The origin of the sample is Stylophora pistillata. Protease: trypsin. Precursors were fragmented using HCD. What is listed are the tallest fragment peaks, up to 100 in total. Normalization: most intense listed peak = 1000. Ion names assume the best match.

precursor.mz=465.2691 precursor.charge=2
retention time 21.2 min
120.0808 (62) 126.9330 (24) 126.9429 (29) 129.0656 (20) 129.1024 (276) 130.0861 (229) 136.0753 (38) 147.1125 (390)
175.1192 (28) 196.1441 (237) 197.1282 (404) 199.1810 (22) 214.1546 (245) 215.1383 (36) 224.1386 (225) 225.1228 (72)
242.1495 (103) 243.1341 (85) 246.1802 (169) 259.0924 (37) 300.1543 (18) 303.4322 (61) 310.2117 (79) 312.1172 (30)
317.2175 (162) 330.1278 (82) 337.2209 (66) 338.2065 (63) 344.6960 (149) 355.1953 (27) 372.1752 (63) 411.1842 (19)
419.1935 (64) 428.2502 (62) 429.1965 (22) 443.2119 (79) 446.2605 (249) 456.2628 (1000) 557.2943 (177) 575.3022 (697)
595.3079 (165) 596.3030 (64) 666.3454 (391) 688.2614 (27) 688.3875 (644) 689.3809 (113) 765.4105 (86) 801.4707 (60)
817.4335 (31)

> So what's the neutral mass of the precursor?
The expression (m/z − 1.00728) × 2 evaluates to 928.524 Da.

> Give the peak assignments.
129.1024 → y1-H2O+
130.0861 → y1-NH3+
147.1125 → y1+
214.1546 → a2+
215.1383 → internal IE-CO
224.1386 → b2-H2O+
225.1228 → b2-NH3+
242.1495 → b2+
243.1341 → internal IE
246.1802 → y2+
259.0924 → internal EE
300.1543 → internal EAV
312.1172 → internal EEA-H2O
317.2175 → y3+
330.1278 → internal EEA
337.2209 → b3-H2O+
338.2065 → b3-NH3+
344.6960 → y6++
372.1752 → internal IEE
428.2502 → y4-H2O+
429.1965 → internal EEAV
443.2119 → internal IEEA
446.2605 → y4+
456.2628 → parent-H2O++
557.2943 → y5-H2O+
575.3022 → y5+
595.3079 → b5-H2O+
666.3454 → b6-H2O+
688.3875 → y6+
765.4105 → b7-H2O+
801.4707 → y7+

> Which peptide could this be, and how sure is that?
#1 QLIEEAVK | very high, 99%

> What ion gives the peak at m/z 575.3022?
The signal at m/z 575.3022 is annotated y5+: the last 5 residues (EEAVK), charge 1+.

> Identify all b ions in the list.
b2.

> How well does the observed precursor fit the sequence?
The deviation from the calculated m/z of 465.2687 is +0.8 ppm.

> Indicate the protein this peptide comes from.
Pyruvate dehydrogenase E1 component subunit alpha (Pdha1, A0A2B4RTM1), residues 346 to 353.